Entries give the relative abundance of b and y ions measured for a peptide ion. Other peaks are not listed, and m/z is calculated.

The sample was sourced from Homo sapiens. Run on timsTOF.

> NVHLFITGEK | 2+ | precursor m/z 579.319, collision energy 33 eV
276.155 0.34 (y2) | 333.177 0.09 (y3) | 351.178 0.56 (b3) | 434.225 0.57 (y4) | 464.262 0.41 (b4)
547.309 0.61 (y5) | 611.330 0.39 (b5) | 694.377 1.00 (y6) | 724.414 0.25 (b6) | 807.461 0.40 (y7)
882.483 0.19 (b8) | 944.520 0.25 (y8) | 1011.526 0.24 (b9)

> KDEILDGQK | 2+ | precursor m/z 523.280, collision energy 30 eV
332.193 0.39 (y3) | 447.220 0.49 (y4) | 486.256 0.44 (b4) | 560.304 1.00 (y5) | 599.340 0.38 (b5)
673.388 0.31 (y6) | 714.367 0.53 (b6) | 771.388 0.69 (b7) | 802.430 0.13 (y7) | 899.447 0.41 (b8)
917.457 0.32 (y8)

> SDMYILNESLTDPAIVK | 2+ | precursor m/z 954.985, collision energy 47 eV
246.181 0.78 (y2) | 334.107 0.50 (b3) | 359.265 0.46 (y3) | 497.170 0.69 (b4) | 527.355 1.00 (y5)
610.254 0.93 (b5) | 642.382 0.75 (y6) | 723.338 0.70 (b6) | 743.430 0.41 (y7) | 837.381 0.35 (b7)
856.514 0.42 (y8) | 943.546 0.65 (y9) | 966.424 0.16 (b8) | 1053.456 0.07 (b9) | 1186.631 0.24 (y11)
1299.715 0.34 (y12) | 1412.800 0.21 (y13)

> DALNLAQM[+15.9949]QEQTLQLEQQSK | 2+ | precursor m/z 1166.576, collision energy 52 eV
300.155 0.51 (b3) | 362.203 0.44 (y3) | 490.262 0.45 (y4) | 527.282 1.00 (b5) | 598.320 0.46 (b6)
619.305 0.71 (y5) | 726.378 0.33 (b7) | 732.389 0.35 (y6) | 860.447 0.07 (y7) | 973.531 0.30 (y8)
1074.579 0.07 (y9) | 1130.515 0.16 (b10) | 1202.638 0.15 (y10)

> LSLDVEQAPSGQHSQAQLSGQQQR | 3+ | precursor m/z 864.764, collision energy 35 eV
429.234 0.14 (b4) | 431.236 0.24 (y3) | 528.303 0.47 (b5) | 615.813 0.53 (y11++) | 616.316 0.45 (y5)
657.345 0.32 (b6) | 703.348 0.98 (y6) | 725.352 0.25 (b14++) | 776.882 0.75 (y14++) | 785.404 0.40 (b7)
816.432 0.47 (y7) | 824.900 0.47 (b16++) | 856.441 0.49 (b8) | 868.925 0.99 (y16++) | 904.443 0.31 (y17++)
944.491 0.42 (y8) | 968.473 0.43 (y18++) | 1015.528 0.18 (y9) | 1032.994 1.00 (y19++) | 1140.042 0.50 (y21++)
1209.586 0.76 (b23++) | 1240.100 0.35 (y23++)

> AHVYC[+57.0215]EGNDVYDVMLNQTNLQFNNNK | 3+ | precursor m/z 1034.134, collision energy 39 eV
375.199 0.53 (y3) | 471.235 0.38 (b4) | 573.238 0.35 (b10++) | 636.310 0.47 (y5) | 712.283 0.82 (b12++)
724.368 1.00 (y12++) | 761.817 0.73 (b13++) | 764.369 0.29 (y6) | 827.337 0.62 (b14++) | 1046.400 0.42 (b9)
1092.543 0.53 (y9) | 1145.468 0.44 (b10) | 1169.017 0.47 (b20++) | 1220.602 0.45 (y10) | 1334.645 0.42 (y11)

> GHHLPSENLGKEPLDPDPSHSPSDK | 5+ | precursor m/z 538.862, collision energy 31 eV
195.088 0.28 (b2) | 332.147 0.57 (b3) | 335.661 0.57 (y6++) | 349.172 0.46 (y3) | 445.231 0.15 (b4)
446.225 0.64 (y4) | 485.217 0.39 (y9++) | 533.257 0.55 (y5) | 542.283 0.50 (b5) | 629.315 1.00 (b6)
670.315 0.43 (y6) | 757.348 0.42 (y7) | 758.358 0.52 (b7) | 812.908 0.31 (b15++) | 853.405 0.30 (y16++)
854.400 0.22 (y8) | 872.401 0.14 (b8) | 1066.480 0.23 (y10) | 1181.507 0.20 (y11)

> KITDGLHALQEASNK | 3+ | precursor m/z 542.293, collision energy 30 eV
261.156 0.72 (y2) | 348.188 0.52 (y3) | 383.216 0.61 (b7++) | 418.735 0.69 (b8++) | 419.225 0.75 (y4)
499.257 0.89 (y9++) | 515.282 0.77 (b5) | 539.306 0.55 (b10++) | 548.267 0.60 (y5) | 555.799 0.90 (y10++)
584.309 0.80 (y11++) | 603.828 0.65 (b11++) | 628.366 0.98 (b6) | 639.346 0.63 (b12++) | 641.823 0.58 (y12++)
676.326 0.99 (y6) | 692.347 1.00 (y13++) | 748.889 0.65 (y14++) | 789.410 0.83 (y7) | 836.462 0.61 (b8)
860.447 0.85 (y8) | 949.547 0.42 (b9) | 997.506 0.47 (y9)

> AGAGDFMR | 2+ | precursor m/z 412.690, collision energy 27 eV
306.159 0.33 (y2) | 453.228 0.23 (y3) | 568.255 0.56 (y4) | 625.276 1.00 (y5) | 696.313 0.60 (y6)
753.335 0.83 (y7)

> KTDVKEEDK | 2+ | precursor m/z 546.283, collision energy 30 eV
262.140 0.68 (y2) | 345.177 0.55 (b3) | 391.182 0.13 (y3) | 444.245 0.54 (b4) | 520.225 0.19 (y4)
572.340 0.48 (b5) | 648.320 0.57 (y5) | 701.383 0.49 (b6) | 747.388 0.79 (y6) | 830.425 0.37 (b7)
862.415 1.00 (y7) | 945.452 0.17 (b8) | 963.463 0.67 (y8)

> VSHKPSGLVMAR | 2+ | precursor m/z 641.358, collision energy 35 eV
324.167 0.29 (b3) | 452.262 0.21 (b4) | 636.346 0.12 (b6) | 646.370 0.10 (y6) | 806.452 0.19 (b8)
830.455 1.00 (y8) | 905.520 0.12 (b9) | 958.550 0.23 (y9)

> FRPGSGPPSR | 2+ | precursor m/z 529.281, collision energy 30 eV
304.177 1.00 (b2) | 401.230 0.31 (b3) | 456.257 0.32 (y4) | 513.278 0.36 (y5) | 600.310 0.15 (y6)
602.305 0.32 (b6) | 657.331 0.41 (y7) | 754.384 0.74 (y8) | 883.442 0.21 (b9)

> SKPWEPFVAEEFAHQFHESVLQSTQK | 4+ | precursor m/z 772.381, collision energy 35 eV
275.171 0.23 (y2) | 363.184 1.00 (b6++) | 463.251 0.55 (y4) | 591.310 0.20 (y5) | 628.309 0.31 (b5)
704.394 0.73 (y6) | 716.365 0.47 (y12++) | 725.362 0.34 (b6) | 784.894 0.46 (y13++) | 820.413 0.65 (y14++)
872.430 0.56 (b7) | 890.494 0.36 (y8) | 893.947 0.28 (y15++) | 958.469 0.80 (y16++) | 965.960 0.28 (b16++)
971.499 0.75 (b8) | 1022.990 0.34 (y17++) | 1042.536 0.42 (b9) | 1058.508 0.76 (y18++) | 1230.103 0.56 (y21++)
1248.603 0.28 (b21++) | 1294.624 0.38 (y22++) | 1300.621 0.45 (b11)